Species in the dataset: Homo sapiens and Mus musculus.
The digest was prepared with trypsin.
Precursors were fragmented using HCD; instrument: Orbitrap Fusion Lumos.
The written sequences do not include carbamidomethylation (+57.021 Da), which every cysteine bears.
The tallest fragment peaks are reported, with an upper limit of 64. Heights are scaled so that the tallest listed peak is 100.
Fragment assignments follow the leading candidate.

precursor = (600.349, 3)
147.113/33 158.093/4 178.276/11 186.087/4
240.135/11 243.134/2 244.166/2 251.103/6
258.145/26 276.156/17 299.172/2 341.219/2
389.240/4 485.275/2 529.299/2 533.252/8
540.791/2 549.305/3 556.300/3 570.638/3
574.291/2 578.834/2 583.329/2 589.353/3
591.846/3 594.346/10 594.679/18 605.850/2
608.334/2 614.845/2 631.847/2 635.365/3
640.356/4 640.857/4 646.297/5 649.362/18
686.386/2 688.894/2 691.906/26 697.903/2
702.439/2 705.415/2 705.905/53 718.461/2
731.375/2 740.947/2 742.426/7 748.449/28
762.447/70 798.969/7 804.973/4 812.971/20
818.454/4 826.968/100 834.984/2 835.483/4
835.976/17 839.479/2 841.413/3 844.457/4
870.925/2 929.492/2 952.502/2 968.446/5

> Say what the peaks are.
ion	m/z
y(1)	147.113
y(2)	276.156
y(3)	389.240
y(5)	589.353
y(6)	702.439
b(2)	186.087
b(3)	299.172
b(8)++	485.275
b(9)++	549.305
b(10)++	605.850
b(11)++	649.362
b(12)++	705.905
b(13)++	762.447
b(14)++	826.968
y(2)-H2O	258.145
y(12)-NH3++	742.426
y(13)-NH3++	798.969
b(9)-NH3++	540.791
b(11)-H2O++	640.356
b(14)-NH3++	818.454
a(2)	158.093
p-H2O+++	594.346
p-NH3+++	594.679
internal LE	243.134
b(11)-H2O++ iso1	640.857

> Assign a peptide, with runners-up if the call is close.
NALIRRMNQLSLLEK
Posterior probability: 99%
Runners-up: none

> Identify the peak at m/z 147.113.
mz=147.113; ion=y(1); description=the last residue (K), charge 1+

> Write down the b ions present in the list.
b2, b3, b8, b9, b10, b11, b12, b13 and b14.